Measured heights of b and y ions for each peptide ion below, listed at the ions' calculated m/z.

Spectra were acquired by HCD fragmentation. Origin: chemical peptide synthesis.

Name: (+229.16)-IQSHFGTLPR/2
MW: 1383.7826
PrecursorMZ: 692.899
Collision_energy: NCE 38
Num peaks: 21
175.119 56 y1
272.172 73 y2
343.254 89 b1
385.256 21 y3
421.740 25 b5^2
450.250 73 b6^2
471.313 75 b2
486.303 6 y4
500.774 49 b7^2
543.325 49 y5
557.316 13 b8^2
558.345 59 b3
690.393 41 y6
695.404 71 b4
827.452 38 y7
842.472 22 b5
899.494 16 b6
914.484 54 y8
1000.541 22 b7
1042.543 100 y9
1113.625 19 b8

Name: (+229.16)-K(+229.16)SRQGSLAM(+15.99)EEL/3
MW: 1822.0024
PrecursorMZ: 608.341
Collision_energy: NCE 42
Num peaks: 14
132.102 37 y1
261.145 2 y2
294.218 2 b1^2
415.784 7 b3^2
479.814 3 b4^2
508.324 4 b5^2
551.840 29 b6^2
587.428 2 b1
608.382 66 b7^2
643.901 100 b8^2
717.419 10 b9^2
781.940 3 b10^2
1102.673 2 b6
1286.794 1 b8

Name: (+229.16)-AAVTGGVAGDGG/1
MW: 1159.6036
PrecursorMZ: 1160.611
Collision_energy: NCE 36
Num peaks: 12
301.207 45 b1
372.244 100 b2
376.146 4 y5
471.313 69 b3
572.361 30 b4
629.382 21 b5
686.403 61 b6
785.472 26 b7
856.509 12 b8
913.530 3 b9
1028.557 11 b10
1085.579 1 b11

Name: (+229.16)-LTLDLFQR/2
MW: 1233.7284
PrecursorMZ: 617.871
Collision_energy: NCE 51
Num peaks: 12
175.119 72 y1
303.178 11 y2
343.254 42 b1
444.302 37 b2
450.246 8 y3
557.386 15 b3
563.330 34 y4
672.413 100 b4
678.357 3 y5
785.497 3 b5
791.441 1 y6
892.489 1 y7

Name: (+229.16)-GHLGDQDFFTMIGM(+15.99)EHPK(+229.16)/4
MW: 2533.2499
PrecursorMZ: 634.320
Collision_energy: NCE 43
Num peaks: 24
212.629 7 b2^2
237.168 2 y2^2
269.171 4 b3^2
287.192 11 b1
297.682 8 b4^2
305.697 6 y3^2
355.195 30 b5^2
376.276 18 y1
419.224 9 b6^2
424.251 59 b2
472.247 4 y6^2
473.328 100 y2
476.738 40 b7^2
528.789 2 y7^2
537.335 12 b3
550.272 4 b8^2
594.356 5 b4
610.387 6 y3
644.833 2 y9^2
709.383 15 b5
739.430 2 y4
837.442 1 b6
943.487 1 y6
952.469 6 b7

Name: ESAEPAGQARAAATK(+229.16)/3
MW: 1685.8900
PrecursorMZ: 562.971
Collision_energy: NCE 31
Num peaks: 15
217.082 2 b2
288.119 4 b3
376.276 2 y1
417.162 2 b4
459.290 3 y7^2
477.323 2 y2
523.319 1 y8^2
548.361 2 y3
551.830 12 y9^2
587.349 10 y10^2
635.875 100 y11^2
690.435 1 y5
700.396 8 y12^2
735.915 8 y13^2
779.431 2 y14^2

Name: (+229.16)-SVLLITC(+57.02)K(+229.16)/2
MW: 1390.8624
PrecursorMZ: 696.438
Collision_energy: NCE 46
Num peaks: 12
317.202 92 b1
376.276 20 y1
416.271 92 b2
529.355 100 b3
536.306 16 y2
637.354 22 y3
642.439 41 b4
750.438 10 y4
755.523 5 b5
856.570 2 b6
863.522 4 y5
976.606 3 y6

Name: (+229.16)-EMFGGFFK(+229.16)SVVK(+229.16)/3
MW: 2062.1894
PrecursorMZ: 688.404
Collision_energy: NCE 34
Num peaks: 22
359.213 100 b1
376.276 94 y1
475.344 67 y2
490.253 47 b2
509.855 31 y5^2
574.413 24 y3
583.389 28 y6^2
637.322 27 b3
656.923 13 y7^2
661.445 67 y4
685.434 12 y8^2
694.343 13 b4
701.883 57 b8^2
713.945 45 y9^2
745.399 32 b9^2
751.365 12 b5
787.479 34 y10^2
794.934 30 b10^2
844.468 20 b11^2
852.999 33 y11^2
898.433 10 b6
1045.501 6 b7

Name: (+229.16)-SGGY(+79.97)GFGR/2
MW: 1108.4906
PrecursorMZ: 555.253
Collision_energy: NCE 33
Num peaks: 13
175.119 100 y1
232.140 53 y2
317.202 47 b1
374.224 16 b2
379.209 10 y3
431.245 12 b3
436.230 10 y4
674.275 30 b4
731.296 74 b5
736.281 11 y6
793.303 50 y7
878.365 84 b6
935.386 79 b7

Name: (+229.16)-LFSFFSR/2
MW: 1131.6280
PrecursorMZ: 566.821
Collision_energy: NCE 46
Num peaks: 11
175.119 88 y1
262.151 17 y2
343.254 70 b1
409.219 9 y3
490.323 57 b2
556.288 9 y4
577.355 100 b3
643.320 13 y5
724.423 23 b4
790.388 16 y6
871.492 3 b5

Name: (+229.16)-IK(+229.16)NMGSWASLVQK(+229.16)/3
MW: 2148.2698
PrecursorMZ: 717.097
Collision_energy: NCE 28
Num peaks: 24
252.671 3 y2^2
302.205 6 y3^2
343.254 6 b1
350.760 3 b2^2
376.276 35 y1
402.263 2 y5^2
407.781 4 b3^2
473.301 11 b4^2
501.812 7 b5^2
504.334 85 y2
530.821 2 y7^2
545.328 26 b6^2
603.403 62 y3
638.368 49 b7^2
673.886 100 b8^2
773.944 73 b10^2
803.519 41 y5
823.479 59 b11^2
874.556 15 y6
887.508 14 b12^2
904.019 6 y12^2
1089.649 4 b6
1204.689 4 y9
1275.728 3 b7